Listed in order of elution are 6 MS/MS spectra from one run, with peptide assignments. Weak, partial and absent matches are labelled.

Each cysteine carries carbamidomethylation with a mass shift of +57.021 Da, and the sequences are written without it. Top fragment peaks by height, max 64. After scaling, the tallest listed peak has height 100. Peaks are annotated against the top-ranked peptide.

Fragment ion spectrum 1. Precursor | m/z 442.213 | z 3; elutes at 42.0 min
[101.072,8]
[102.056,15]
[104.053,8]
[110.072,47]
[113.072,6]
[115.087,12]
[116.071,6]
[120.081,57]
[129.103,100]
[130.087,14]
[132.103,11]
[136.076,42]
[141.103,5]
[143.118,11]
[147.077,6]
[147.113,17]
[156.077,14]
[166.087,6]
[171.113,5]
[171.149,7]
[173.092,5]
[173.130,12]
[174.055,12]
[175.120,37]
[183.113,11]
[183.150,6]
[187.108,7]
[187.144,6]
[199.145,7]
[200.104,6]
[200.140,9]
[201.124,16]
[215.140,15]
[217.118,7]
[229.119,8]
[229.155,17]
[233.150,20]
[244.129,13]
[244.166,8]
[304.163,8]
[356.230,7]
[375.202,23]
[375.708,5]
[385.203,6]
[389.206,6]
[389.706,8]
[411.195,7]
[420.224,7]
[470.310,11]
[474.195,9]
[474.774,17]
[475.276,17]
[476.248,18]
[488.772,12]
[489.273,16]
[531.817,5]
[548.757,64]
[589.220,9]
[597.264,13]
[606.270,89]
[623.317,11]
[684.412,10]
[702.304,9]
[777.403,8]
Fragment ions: 175.120 (y1+), 304.163 (y2+), 375.202 (y3+), 476.248 (y4+), 623.317 (y5+), 548.757 (y9++), 606.270 (y10++), 229.119 (b2+), 702.304 (b6+), 597.264 (y10-H2O++), 201.124 (a2+), 474.195 (internal DSRD), 102.056 (imm. E), 120.081 (imm. F)
Leading candidate: IDSRDDFTAER
How sure: near certain
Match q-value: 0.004 | Stretches of unproven order: S3-D6

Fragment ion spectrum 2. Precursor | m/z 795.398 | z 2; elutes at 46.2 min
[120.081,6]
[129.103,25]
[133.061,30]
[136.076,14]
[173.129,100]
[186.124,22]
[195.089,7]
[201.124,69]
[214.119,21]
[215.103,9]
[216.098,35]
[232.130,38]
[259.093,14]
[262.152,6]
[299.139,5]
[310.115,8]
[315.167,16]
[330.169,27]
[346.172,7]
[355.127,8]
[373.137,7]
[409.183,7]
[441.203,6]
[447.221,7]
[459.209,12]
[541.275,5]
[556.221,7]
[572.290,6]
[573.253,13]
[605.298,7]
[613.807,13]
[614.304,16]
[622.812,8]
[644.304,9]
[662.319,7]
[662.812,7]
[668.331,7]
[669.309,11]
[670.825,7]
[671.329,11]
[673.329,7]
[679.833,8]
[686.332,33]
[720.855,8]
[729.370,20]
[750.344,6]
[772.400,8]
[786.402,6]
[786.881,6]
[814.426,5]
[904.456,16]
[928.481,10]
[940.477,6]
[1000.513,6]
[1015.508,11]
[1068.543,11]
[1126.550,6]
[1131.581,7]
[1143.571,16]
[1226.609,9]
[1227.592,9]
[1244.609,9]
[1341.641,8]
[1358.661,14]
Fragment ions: 940.477 (y8+), 1068.543 (y10+), 195.089 (b2+), 310.115 (b3+), 409.183 (b4+), 129.103 (y1-H2O+), 729.370 (b8-H2O+), 786.402 (prec-H2O++), 786.881 (prec-NH3++)
Leading candidate: GHDVIGAPDEQLNPK
How sure: long shot

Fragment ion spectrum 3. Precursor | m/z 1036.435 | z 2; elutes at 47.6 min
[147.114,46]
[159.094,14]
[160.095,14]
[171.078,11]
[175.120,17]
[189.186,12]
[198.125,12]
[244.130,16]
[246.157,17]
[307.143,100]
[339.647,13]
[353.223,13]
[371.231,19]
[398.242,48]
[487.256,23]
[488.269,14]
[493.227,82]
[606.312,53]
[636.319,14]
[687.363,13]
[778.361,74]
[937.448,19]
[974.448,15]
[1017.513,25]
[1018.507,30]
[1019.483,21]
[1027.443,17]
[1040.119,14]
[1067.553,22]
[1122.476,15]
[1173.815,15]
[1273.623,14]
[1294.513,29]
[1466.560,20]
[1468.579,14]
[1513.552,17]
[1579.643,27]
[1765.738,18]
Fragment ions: 147.114 (y1+), 307.143 (y2+), 493.227 (y3+), 606.312 (y4+), 778.361 (y6+), 1513.552 (y12+), 371.231 (b3+), 1122.476 (b9+), 1294.513 (b11+), 1466.560 (b13+), 1579.643 (b14+), 1765.738 (b15+), 353.223 (b3-H2O+), 1027.443 (prec-H2O++), 159.094 (imm. W)
Leading candidate: KLESTNCCEGN[Deamidated]GDIWCK
How sure: near certain
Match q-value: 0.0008 | Stretches of unproven order: K1-E3, S4-T5, N6-E9, G10-N11, G12-D13

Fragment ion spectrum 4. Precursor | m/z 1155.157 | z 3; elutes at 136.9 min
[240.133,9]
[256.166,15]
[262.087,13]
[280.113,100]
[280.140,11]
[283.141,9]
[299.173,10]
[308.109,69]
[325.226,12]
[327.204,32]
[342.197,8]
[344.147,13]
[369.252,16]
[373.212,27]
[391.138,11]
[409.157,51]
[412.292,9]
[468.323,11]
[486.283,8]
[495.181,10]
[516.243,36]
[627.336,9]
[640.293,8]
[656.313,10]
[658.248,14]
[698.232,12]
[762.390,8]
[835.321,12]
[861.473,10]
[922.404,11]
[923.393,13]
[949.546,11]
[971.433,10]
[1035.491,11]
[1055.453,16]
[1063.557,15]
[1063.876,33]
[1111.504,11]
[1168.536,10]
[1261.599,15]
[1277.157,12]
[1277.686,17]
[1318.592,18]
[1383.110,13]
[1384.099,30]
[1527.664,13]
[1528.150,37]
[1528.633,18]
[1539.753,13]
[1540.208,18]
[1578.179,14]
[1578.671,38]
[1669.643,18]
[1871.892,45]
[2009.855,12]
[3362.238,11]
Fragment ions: 495.181 (y3+), 658.248 (y4+), 2009.855 (y15+), 1111.504 (y17++), 1318.592 (y21++), 1383.110 (y22++), 1527.664 (y24++), 1578.179 (y25++), 308.109 (b2+), 409.157 (b3+), 698.232 (b5+), 391.138 (b3-H2O+), 280.113 (a2+), 1578.671 (y25++ M+1)
Leading candidate: CFTCEEDGELLVDLIYCSKDDEIYCCR isolated at M+1
How sure: very likely
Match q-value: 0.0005 | Stretches of unproven order: C1-F2, C4-E5, D7-L10, L11-V12, D13-I23, C25-R27

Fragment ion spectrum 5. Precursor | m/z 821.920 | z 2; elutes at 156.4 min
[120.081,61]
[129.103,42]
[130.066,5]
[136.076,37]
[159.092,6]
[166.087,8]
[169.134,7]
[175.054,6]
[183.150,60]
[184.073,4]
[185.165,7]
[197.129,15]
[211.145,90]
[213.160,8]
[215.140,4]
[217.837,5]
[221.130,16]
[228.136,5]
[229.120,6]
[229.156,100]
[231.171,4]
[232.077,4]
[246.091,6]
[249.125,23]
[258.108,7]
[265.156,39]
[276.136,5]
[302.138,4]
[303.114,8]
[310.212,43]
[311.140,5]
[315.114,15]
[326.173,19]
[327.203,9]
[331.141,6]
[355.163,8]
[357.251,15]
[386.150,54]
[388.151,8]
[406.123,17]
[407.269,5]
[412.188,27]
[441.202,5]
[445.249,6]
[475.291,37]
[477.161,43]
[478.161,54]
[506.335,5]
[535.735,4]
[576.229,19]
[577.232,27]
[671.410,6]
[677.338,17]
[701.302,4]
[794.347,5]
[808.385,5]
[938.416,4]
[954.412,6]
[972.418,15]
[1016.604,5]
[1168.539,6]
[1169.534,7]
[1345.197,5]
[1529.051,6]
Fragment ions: 166.087 (y1+), 265.156 (y2+), 475.291 (y4+), 671.410 (y6+), 249.125 (b2+), 412.188 (b3+), 701.302 (b6+), 972.418 (b9+), 1168.539 (b11+), 954.412 (b9-H2O+), 221.130 (a2+), 310.212 (internal VPI), 407.269 (internal PVPI), 506.335 (internal PVPIV), 120.081 (imm. F), 136.076 (imm. Y), 1169.534 (b11+ M+1)
Leading candidate: TFYMSAGDVPVPIVF
How sure: near certain
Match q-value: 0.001 | Stretches of unproven order: T1-F2, M4-A6, G7-V9, P10-V11, P12-I13

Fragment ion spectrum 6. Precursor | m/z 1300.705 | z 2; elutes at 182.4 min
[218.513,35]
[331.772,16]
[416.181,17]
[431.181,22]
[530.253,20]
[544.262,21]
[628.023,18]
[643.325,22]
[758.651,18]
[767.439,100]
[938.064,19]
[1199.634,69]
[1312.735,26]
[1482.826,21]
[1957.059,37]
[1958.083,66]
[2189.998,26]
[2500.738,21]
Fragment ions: 767.439 (y7+), 1199.634 (y11+), 1312.735 (y12+), 1482.826 (y14+), 1957.059 (y18+), 544.262 (b5+), 643.325 (b6+)
Leading candidate: IVTDDVPVFMGLIGDLFPALDVPR isolated at M+1
How sure: very likely
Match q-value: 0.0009 | Stretches of unproven order: I1-D5, P7-M10, G11-L12, G14-F17, P18-R24

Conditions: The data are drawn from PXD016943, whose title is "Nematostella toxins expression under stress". The analysed material came from Nematostella vectensis. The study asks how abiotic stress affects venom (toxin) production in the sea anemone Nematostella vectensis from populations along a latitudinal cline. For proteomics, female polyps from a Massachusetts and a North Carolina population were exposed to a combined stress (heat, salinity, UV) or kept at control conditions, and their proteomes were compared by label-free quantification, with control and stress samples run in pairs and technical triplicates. Sample conditions: material: whole polyps (3 females pooled); strain: North Carolina population; treatment: control (20 °C, normal conditions). The proteins had been digested by trypsin. MS/MS on Q Exactive, fragmentation by HCD.